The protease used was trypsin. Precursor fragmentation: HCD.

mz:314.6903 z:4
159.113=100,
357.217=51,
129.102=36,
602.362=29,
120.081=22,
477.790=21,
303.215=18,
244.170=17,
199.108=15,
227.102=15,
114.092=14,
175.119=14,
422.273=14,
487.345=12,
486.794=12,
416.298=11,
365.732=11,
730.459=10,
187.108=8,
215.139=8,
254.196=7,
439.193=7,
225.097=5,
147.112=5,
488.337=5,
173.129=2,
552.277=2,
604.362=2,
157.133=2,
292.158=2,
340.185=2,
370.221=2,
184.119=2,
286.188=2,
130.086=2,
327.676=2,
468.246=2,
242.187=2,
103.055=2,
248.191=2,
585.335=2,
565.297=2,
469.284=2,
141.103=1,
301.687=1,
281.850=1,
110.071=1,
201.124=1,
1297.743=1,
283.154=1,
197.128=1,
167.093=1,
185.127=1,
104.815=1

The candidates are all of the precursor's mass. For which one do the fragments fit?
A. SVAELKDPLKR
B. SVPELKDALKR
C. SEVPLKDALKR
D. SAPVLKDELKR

B
Counting the matched b and y ions gives 5 for A, 13 for B, 10 for C and 3 for D.

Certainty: near certain
Annotated peaks: 157.133: internal AL-CO | 159.113: a2 | 175.119: y1 | 185.127: internal AL | 187.108: b2 | 197.128: internal VP | 199.108: internal PE-CO | 227.102: internal PE | 242.187: internal LK | 244.170: y4++ | 281.850: y7+++ | 286.188: y2-NH3 | 301.687: y5++ | 303.215: y2 | 340.185: internal PEL | 357.217: y9+++ | 365.732: y6++ | 416.298: y3 | 422.273: y7++ | 477.790: y8-H2O++ | 486.794: y8++ | 585.335: y5-NH3 | 602.362: y5 | 730.459: y6